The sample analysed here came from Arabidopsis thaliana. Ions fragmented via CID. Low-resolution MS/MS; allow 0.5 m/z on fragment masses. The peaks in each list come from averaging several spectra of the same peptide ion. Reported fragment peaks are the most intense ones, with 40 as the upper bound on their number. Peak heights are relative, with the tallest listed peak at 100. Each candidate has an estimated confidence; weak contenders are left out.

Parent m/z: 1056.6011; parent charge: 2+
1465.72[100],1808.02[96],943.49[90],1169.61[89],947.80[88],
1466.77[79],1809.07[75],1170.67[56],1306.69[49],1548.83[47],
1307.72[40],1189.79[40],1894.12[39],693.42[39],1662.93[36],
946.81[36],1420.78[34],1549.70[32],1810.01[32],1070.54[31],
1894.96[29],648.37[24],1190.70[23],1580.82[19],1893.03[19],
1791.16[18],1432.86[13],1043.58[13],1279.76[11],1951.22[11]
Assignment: (+304.21)-NLDFEFVHIELK(+304.21)
Certainty: very high, 99%
Molecular formula: C85[13C]14H154N22[15N]2O26
Bonds covered: 8 of 11
From protein: Glutathione S-transferase F7 (GSTF7, Q9SRY5)
Species: Arabidopsis thaliana
Peak assignments:
1465.72[100] <y(9)>,1808.02[96] <?>,943.49[90] <y(5)>,1169.61[89] <b(7)>,947.80[88] <?>,
1466.77[79] <y(9) M+1>,1809.07[75] <?>,1170.67[56] <b(7) M+1>,1306.69[49] <b(8)>,1548.83[47] <b(10)>,
1307.72[40] <b(8) M+1>,1189.79[40] <y(7)>,1894.12[39] <?>,693.42[39] <y(3)>,1662.93[36] <?>,
946.81[36] <?>,1420.78[34] <?>,1549.70[32] <b(10) M+1>,1810.01[32] <?>,1070.54[31] <b(6)>,
1894.96[29] <?>,648.37[24] <?>,1190.70[23] <y(7) M+1>,1580.82[19] <y(10)>,1893.03[19] <?>,
1791.16[18] <?>,1432.86[13] <?>,1043.58[13] <?>,1279.76[11] <?>,1951.22[11] <?>